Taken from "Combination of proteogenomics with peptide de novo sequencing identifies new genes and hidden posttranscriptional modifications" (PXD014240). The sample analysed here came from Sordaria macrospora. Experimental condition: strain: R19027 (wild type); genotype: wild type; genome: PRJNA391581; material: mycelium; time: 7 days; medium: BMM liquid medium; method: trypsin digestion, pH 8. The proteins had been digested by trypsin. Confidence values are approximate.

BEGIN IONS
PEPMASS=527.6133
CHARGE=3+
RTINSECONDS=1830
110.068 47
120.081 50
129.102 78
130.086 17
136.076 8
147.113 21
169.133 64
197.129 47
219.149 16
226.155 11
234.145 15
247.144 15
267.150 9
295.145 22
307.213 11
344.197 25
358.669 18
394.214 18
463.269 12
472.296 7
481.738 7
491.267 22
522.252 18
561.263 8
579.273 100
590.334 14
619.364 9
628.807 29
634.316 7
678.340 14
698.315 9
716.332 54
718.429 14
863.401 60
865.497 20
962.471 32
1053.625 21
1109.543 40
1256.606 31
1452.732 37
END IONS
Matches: {"KPVFFVFHGGSGSSK": "very high"}
Precursor mass error: +2.1 ppm
Matched intensity: 91%
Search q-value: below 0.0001
Protein match: Fructose-bisphosphate aldolase (SMACR_08213, A0A8S8ZDL3)
Residues: 261-275
Observed mass: 1579.818 Da
Stretches of unproven order: G10-S13
Annotation:
immonium F	120.081
y1-H2O+	129.102
y1-NH3+	130.086
y1+	147.113
internal PV-CO	169.133
internal PV	197.129
internal VF-CO	219.149
b2+	226.155
y2+	234.145
internal VF	247.144
internal FF-CO	267.150
internal FF	295.145
b3-H2O+	307.213
internal PVF	344.197
y8++	358.669
internal VFF	394.214
b4+	472.296
y10++	481.738
internal PVFF	491.267
y6+	522.252
y7-H2O+	561.263
y7+	579.273
internal PVFFV	590.334
b5+	619.364
y12++	628.807
y13++	678.340
y8-H2O+	698.315
y8+	716.332
b6+	718.429
y9+	863.401
b7+	865.497
y10+	962.471
y11+	1109.543
y12+	1256.606
y14+	1452.732